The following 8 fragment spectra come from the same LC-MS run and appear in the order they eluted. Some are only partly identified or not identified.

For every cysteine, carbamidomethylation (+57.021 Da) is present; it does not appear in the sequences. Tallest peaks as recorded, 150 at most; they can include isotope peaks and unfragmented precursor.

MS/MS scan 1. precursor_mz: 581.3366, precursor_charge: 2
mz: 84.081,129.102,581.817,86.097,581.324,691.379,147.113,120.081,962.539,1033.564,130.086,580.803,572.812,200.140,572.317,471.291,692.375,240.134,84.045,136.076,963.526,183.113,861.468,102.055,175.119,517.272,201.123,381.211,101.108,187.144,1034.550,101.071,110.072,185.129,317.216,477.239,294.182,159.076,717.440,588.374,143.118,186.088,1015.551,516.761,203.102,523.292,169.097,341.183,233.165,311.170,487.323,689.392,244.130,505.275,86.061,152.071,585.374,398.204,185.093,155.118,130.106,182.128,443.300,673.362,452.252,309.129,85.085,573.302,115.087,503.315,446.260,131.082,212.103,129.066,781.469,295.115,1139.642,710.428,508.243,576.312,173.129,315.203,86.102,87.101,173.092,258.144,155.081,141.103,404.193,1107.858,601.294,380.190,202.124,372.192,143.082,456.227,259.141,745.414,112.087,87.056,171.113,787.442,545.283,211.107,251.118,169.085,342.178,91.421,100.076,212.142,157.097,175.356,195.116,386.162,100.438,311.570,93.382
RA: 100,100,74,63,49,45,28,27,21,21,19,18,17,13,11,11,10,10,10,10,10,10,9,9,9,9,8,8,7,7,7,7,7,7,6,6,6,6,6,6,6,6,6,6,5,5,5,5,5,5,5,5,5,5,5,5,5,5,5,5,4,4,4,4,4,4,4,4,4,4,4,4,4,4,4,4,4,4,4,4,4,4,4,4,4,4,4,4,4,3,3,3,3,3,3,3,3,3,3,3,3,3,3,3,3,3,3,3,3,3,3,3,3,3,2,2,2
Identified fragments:
147.113: y1
294.182: y2
381.211: y3
452.252: y4
523.292: y5
691.379: y7
861.468: y9
962.539: y10
1033.564: y11
200.140: b2
471.291: b5
710.428: b8
781.469: b9
1015.551: b11
129.102: y1-H2O
130.086: y1-NH3
505.275: y5-H2O
576.312: y6-H2O
673.362: y7-H2O
787.442: y8-NH3
182.128: b2-H2O
183.113: b2-NH3
341.183: b4-NH3
101.108: a1
443.300: a5
572.812: p-NH3++
240.134: PAA internal
311.170: PAAA internal
398.204: PAAAS internal
84.081: K-NH3 immonium
86.097: L/I immonium
120.081: F immonium
85.085: K-NH3 immonium iso1
87.101: L/I immonium iso1
130.106: y1-H2O iso1
Top hit: KATGLPAAASFK
Probability correct: 99%
Modifications: none | Molecular formula: C53H88N14O15 | Measured neutral mass: 1160.659 Da | Order not fixed by the main ion series: G4-L5, P6-A7

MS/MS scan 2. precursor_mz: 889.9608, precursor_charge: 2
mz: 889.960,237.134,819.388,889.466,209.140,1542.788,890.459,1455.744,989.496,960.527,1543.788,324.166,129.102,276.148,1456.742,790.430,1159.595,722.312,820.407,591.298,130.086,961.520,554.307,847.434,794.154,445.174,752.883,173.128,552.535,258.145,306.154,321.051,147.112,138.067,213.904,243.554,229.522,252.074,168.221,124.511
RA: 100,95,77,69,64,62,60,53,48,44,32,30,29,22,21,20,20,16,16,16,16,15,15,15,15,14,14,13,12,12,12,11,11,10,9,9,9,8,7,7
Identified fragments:
147.112: y1
591.298: y5
819.388: y7
989.496: y9
1159.595: y11
1455.744: y15
1542.788: y16
237.134: b2
324.166: b3
790.430: b9
847.434: b10
960.527: b11
129.102: y1-H2O
130.086: y1-NH3
258.145: y2-H2O
306.154: b3-H2O
209.140: a2
889.960: p++
445.174: PMTD internal
890.459: p++ iso1
1456.742: y15 iso1
1543.788: y16 iso1
Top hit: HVSPAGAAVGLPMTDVEK
Probability correct: 90%
Modifications: none | Molecular formula: C77H127N21O25S | Measured neutral mass: 1777.907 Da | Order not fixed by the main ion series: H1-V2, P4-A7, A8-V9, P12-M13, T14-E17

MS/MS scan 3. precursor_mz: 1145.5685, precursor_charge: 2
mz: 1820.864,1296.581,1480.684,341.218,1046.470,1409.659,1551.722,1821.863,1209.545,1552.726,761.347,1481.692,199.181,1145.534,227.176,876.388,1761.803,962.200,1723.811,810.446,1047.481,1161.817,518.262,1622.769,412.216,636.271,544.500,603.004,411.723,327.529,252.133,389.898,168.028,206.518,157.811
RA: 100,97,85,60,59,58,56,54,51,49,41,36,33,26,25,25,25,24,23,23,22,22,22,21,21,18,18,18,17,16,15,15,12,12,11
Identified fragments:
518.262: y4
761.347: y6
1046.470: y9
1209.545: y10
1296.581: y11
1409.659: y12
1480.684: y13
1551.722: y14
1622.769: y15
1723.811: y16
1820.864: y17
227.176: b2
341.218: b3
810.446: b8
199.181: a2
412.216: PTAAA internal
1047.481: y9 iso1
1481.692: y13 iso1
1552.726: y14 iso1
1821.863: y17 iso1
Top hit: IINEPTAAALSYGLDNENEQK
Probability correct: 99%
Modifications: none | Molecular formula: C98H156N26O37 | Measured neutral mass: 2289.122 Da | Order not fixed by the main ion series: G13-D15, N16-E17, N18-K21

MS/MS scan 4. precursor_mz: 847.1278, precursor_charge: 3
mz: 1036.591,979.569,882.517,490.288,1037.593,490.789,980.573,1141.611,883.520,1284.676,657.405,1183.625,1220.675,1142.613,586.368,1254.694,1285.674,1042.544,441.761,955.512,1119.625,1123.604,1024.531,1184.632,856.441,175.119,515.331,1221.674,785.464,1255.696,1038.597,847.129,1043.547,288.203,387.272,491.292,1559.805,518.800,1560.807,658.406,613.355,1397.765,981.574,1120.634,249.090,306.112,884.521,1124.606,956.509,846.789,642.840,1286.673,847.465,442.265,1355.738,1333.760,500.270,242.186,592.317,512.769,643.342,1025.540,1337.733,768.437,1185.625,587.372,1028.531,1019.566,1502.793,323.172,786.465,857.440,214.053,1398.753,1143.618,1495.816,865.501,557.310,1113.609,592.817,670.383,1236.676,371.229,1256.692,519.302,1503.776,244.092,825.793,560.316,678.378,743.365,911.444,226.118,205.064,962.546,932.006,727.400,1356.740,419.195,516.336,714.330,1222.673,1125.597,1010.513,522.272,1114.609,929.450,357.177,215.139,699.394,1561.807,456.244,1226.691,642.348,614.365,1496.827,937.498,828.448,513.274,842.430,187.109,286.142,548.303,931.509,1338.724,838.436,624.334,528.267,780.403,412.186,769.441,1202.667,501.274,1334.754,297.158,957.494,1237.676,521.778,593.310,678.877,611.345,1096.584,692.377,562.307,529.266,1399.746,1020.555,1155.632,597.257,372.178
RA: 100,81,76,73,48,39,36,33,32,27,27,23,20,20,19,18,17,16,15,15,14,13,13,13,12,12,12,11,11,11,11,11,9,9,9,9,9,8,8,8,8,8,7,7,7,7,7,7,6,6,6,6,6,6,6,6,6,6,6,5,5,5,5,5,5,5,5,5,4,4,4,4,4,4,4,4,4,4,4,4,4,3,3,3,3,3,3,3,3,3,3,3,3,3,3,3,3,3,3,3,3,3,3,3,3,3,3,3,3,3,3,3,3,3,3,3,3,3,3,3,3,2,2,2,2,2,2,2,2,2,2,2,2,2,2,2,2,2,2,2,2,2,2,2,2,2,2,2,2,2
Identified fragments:
175.119: y1
288.203: y2
387.272: y3
515.331: y4
586.368: y5
657.405: y6
785.464: y7
882.517: y8
441.761: y8++
979.569: y9
490.288: y9++
1036.591: y10
518.800: y10++
1183.625: y11
592.317: y11++
1284.676: y12
642.840: y12++
1397.765: y13
242.186: b2
371.229: b3
500.270: b4
613.355: b5
670.383: b6
727.400: b7
856.441: b8
955.512: b9
1042.544: b10
521.778: b10++
1141.611: b11
1254.694: b12
1355.738: b13
678.378: b13++
1559.805: b15
780.403: b15++
768.437: y7-NH3
962.546: y9-NH3
1019.566: y10-NH3
1119.625: y11-CH4SO
560.316: y11-CH4SO++
1220.675: y12-CH4SO
1333.760: y13-CH4SO
838.436: b8-H2O
937.498: b9-H2O
1024.531: b10-H2O
512.769: b10-H2O++
1123.604: b11-H2O
562.307: b11-H2O++
1236.676: b12-H2O
1337.733: b13-H2O
828.448: a8
1113.609: a11
846.789: p+++
187.109: VS internal
205.064: M(ox)G internal
215.139: IT internal
226.118: PQ internal
244.092: GGE internal
249.090: TM(ox) internal
286.142: GEV internal
297.158: PQA internal
306.112: TM(ox)G internal
323.172: PPQ internal
357.177: ELGG internal
372.178: EEL internal
419.195: ITM(ox)G internal
442.265: y8++ iso1
490.789: y9++ iso1
491.292: y9++ iso2
501.274: b4 iso1
513.274: b10-H2O++ iso1
516.336: y4 iso1
519.302: y10++ iso1
587.372: y5 iso1
592.817: y11++ iso1
643.342: y12++ iso1
658.406: y6 iso1
678.877: b13++ iso1
769.441: y7-NH3 iso1
786.465: y7 iso1
847.129: p+++ iso1
847.465: p+++ iso2
857.440: b8 iso1
883.520: y8 iso1
884.521: y8 iso2
956.509: b9 iso1
980.573: y9 iso1
981.574: y9 iso2
1025.540: b10-H2O iso1
1037.593: y10 iso1
1038.597: y10 iso2
1043.547: b10 iso1
1114.609: a11 iso1
1120.634: y11-CH4SO iso1
1124.606: b11-H2O iso1
1142.613: b11 iso1
1143.618: b11 iso2
1184.632: y11 iso1
1185.625: y11 iso2
1221.674: y12-CH4SO iso1
1222.673: y12-CH4SO iso2
1237.676: b12-H2O iso1
1255.696: b12 iso1
1256.692: b12 iso2
1285.674: y12 iso1
1286.673: y12 iso2
1334.754: y13-CH4SO iso1
1356.740: b13 iso1
1560.807: b15 iso1
1561.807: b15 iso2
Top hit: LKEELGGEVSVITM(ox)GPPQAAQVIR as its M+1 isotope
Probability correct: 90%
Modifications: oxidation on M14 | Molecular formula: C110H188N30O36S | Measured neutral mass: 2538.362 Da (M+1 peak) | Order not fixed by the main ion series: L1-K2

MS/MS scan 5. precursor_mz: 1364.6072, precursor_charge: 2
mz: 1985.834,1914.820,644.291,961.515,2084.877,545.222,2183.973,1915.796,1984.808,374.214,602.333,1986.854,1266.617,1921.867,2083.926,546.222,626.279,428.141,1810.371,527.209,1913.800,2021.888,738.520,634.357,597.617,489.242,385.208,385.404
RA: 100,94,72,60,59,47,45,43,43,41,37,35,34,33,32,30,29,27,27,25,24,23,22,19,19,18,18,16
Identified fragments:
374.214: y3
489.242: y4
602.333: y5
961.515: y8
1266.617: y11
1914.820: y17
1985.834: y18
2183.973: y20
545.222: b6
644.291: b7
1921.867: y18-CH4SO
428.141: b5-H2O
527.209: b6-H2O
626.279: b7-H2O
385.208: ADVV internal
546.222: b6 iso1
1986.854: y18 iso1
Top hit: SGDADVVVAGGCENMSM(ox)APYVLDQAR
Probability correct: 85%
Next best: none of these 15%
Modifications: oxidation on M17 | Molecular formula: C111H178N32O42S3 | Measured neutral mass: 2727.200 Da | Order not fixed by the main ion series: S1-V6, G10-M15, S16-A18, P19-V21, Q24-R26

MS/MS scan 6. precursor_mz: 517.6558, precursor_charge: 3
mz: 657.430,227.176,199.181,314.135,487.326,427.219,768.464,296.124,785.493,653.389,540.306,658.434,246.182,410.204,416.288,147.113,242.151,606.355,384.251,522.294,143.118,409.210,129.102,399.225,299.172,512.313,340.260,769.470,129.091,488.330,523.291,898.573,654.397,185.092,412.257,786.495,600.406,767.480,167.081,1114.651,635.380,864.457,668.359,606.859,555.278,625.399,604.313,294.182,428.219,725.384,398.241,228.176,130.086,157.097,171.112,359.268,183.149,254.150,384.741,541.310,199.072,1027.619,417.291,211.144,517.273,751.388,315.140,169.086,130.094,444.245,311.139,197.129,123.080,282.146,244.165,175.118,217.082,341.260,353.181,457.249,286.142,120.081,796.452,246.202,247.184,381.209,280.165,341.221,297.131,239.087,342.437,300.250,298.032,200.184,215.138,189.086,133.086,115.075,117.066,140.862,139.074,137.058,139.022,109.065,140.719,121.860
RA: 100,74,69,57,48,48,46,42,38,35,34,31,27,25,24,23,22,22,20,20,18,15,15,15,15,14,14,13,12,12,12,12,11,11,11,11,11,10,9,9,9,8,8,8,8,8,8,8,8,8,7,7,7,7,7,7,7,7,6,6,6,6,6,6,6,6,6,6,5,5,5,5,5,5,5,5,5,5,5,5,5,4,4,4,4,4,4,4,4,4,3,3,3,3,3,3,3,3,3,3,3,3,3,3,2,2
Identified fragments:
147.113: y1
246.182: y2
359.268: y3
416.288: y4
487.326: y5
244.165: y5++
600.406: y6
657.430: y7
785.493: y8
898.573: y9
1027.619: y10
1114.651: y11
606.355: y12++
227.176: b2
340.260: b3
653.389: b6
129.102: y1-H2O
130.086: y1-NH3
768.464: y8-NH3
635.380: b6-H2O
199.181: a2
143.118: GI-CO internal
157.097: PS-CO internal
167.081: PS-H2O internal
171.112: GI internal
183.149: IP-CO internal
185.092: PS internal
189.086: SE-CO internal
199.072: SE-H2O internal
211.144: IP internal
217.082: SE internal
242.151: IQ internal
296.124: PSE-H2O internal
299.172: IQG internal
314.135: PSE internal
341.221: AGLV internal
412.257: IQGI internal
427.219: IPSE internal
555.278: PSEIQ internal
200.184: a2 iso1
247.184: y2 iso1
297.131: PSE-H2O internal iso1
315.140: PSE internal iso1
341.260: b3 iso1
417.291: y4 iso1
428.219: IPSE internal iso1
488.330: y5 iso1
606.859: y12++ iso1
654.397: b6 iso1
658.434: y7 iso1
769.470: y8-NH3 iso1
786.495: y8 iso1
Top hit: IIIPSEIQGIAGLVK
Probability correct: 99%
Modifications: none | Molecular formula: C72H127N17O20 | Measured neutral mass: 1549.946 Da | Order not fixed by the main ion series: none

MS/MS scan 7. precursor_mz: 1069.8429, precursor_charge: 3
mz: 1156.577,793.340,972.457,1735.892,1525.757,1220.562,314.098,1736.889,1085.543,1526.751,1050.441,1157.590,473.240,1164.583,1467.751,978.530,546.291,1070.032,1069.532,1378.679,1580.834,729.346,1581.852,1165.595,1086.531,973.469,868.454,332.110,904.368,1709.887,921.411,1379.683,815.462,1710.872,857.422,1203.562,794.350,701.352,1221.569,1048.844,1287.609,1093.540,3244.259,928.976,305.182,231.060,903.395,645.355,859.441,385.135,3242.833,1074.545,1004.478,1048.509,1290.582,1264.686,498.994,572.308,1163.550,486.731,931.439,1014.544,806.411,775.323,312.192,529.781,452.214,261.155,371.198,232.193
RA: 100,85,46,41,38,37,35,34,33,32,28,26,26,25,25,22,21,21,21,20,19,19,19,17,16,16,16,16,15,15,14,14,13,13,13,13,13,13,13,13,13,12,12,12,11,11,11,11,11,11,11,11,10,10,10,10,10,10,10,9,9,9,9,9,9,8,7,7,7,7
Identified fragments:
305.182: y3
452.214: y4
793.340: y7
921.411: y8
1050.441: y9
1220.562: y11
857.422: b8
972.457: b9
486.731: b9++
1085.543: b10
1156.577: b11
1467.751: b14
1580.834: b15
1709.887: b16
928.976: b17++
775.323: y7-H2O
903.395: y8-H2O
904.368: y8-NH3
1048.509: p-CH4SO+++
312.192: PTL internal
701.352: PTLIEM(ox) internal
973.469: b9 iso1
1048.844: p-CH4SO+++ iso1
1157.590: b11 iso1
1221.569: y11 iso1
Top hit: LREGGCLADIAPTLIEM(ox)MGLEQPEDM(ox)TGK
Probability correct: 70%
Next best: LREGGCLADIAPTLIEMM(ox)GLEQPEDM(ox)TGK 30%
The fragments leave the site open.
Measured neutral mass: 3206.507 Da
Likely interfering peptide: DDTAPIFDVADYGIVGDLNK/2 at m/z 1069.52, with b2 231.060, y2 261.155, b3 332.110, y5 546.291, y6 645.355, y8 815.462, y9 978.530, y11 1164.583, y13 1378.679, y14 1525.757, y16 1735.892

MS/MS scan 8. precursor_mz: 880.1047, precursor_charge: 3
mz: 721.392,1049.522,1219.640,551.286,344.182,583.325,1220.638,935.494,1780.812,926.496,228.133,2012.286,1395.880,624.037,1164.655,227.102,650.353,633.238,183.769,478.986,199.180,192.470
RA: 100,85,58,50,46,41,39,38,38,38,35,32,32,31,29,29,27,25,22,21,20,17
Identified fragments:
551.286: y5
650.353: y6
721.392: y7
935.494: y9
1049.522: y10
1219.640: y12
228.133: LN internal
1220.638: y12 iso1
Top hit: VSMPGMM(ox)DTILNLGLNDVAVEGFAK
Probability correct: 35%
Next best: VSMPGM(ox)MDTILNLGLNDVAVEGFAK 30%; VSM(ox)PGMMDTILNLGLNDVAVEGFAK 25%
The fragments leave the site open.
Measured neutral mass: 2637.292 Da

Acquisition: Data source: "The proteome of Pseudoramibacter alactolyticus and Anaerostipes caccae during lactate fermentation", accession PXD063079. The study's record names Anaerostipes caccae and Pseudoramibacter alactolyticus. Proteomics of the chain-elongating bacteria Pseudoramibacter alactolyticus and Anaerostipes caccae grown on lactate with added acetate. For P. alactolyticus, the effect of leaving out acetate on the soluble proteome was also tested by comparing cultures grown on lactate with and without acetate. Experimental condition: material: cells; time: mid-exponential phase. Digestion was done with trypsin. Data were collected with HCD fragmentation on Q Exactive.